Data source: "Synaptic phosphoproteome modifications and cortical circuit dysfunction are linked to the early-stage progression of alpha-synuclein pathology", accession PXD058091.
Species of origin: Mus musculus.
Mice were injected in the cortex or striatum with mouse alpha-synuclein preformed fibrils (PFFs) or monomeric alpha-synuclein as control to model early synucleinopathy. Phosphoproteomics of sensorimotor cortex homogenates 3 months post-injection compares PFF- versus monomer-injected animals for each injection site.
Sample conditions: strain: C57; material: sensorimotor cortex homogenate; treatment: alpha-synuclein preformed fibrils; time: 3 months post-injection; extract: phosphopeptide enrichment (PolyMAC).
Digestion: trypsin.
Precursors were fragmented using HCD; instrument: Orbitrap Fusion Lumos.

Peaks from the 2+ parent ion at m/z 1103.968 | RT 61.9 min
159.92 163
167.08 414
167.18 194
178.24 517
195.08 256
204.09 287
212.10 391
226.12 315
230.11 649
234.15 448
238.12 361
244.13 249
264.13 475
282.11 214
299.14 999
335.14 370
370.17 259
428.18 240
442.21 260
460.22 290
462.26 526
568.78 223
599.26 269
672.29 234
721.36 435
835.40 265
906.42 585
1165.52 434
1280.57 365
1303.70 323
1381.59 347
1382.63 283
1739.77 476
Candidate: TQS(ph)APNFTDMQANC(cam)VDISK
Estimated probability: 0.75
Other contenders: T(ph)QSAPNFTDMQANC(cam)VDISK, probability 0.15
Precursor neutral mass: 2205.921 Da
Marked peaks for the leading candidate: 234.15 is y(2), 462.26 is y(4), 721.36 is y(6), 835.40 is y(7), 1165.52 is y(10), 1280.57 is y(11), 1739.77 is y(15), 230.11 is b(2), 212.10 is b(2)-H2O, 299.14 is b(3)-H3PO4, 370.17 is b(4)-H3PO4, 460.22 is int PNFT